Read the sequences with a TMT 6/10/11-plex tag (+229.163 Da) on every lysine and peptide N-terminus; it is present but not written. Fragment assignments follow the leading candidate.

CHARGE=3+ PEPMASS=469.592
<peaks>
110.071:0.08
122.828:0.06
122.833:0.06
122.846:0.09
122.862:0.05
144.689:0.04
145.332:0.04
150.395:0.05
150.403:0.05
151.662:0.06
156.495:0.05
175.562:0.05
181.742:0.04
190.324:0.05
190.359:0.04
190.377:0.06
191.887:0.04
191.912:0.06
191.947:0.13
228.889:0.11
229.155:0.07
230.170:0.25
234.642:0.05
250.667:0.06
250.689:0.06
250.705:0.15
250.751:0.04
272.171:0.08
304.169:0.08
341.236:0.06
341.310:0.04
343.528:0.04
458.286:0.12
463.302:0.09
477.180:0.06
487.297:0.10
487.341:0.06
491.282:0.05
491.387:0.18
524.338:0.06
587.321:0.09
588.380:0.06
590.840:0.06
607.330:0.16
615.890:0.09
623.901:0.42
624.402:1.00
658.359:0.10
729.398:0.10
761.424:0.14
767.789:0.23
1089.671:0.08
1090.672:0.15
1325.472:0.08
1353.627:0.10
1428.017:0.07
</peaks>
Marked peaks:
* 272.171 = y2
* 607.330 = y5
* 304.169 = y5++
* 458.286 = b2
* 587.321 = b3
* 658.359 = b4
* 729.398 = b5
* 110.071 = imm H
* 230.170 = tag ion
First choice: DLEAAAPTHPR
Reliability: probable
PTMs: only the fixed ones | Formula: C58[13C]4H100N17[15N]O19 | Bonds covered: 6 of 10 | From protein: Acetate kinase (ackA, A0AAX0K194) | Protein positions: 284-294 | Stretches of unproven order: D1-L2, P7-H9, P10-R11

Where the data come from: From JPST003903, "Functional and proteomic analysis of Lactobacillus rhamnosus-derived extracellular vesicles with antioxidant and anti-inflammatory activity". Organism: Lacticaseibacillus rhamnosus. Sample details: strain: BS-Pro-8 (KCTC 15876BP); material: bacterial vesicles (extracellular vesicles and cell-derived vesicles, pooled); method: TMT 6-plex, nano-LC C18, Orbitrap Exploris 480; tmt channels: extracellular vesicles and cell-derived vesicles. enzyme=trypsin. Fragmentation was carried out by HCD.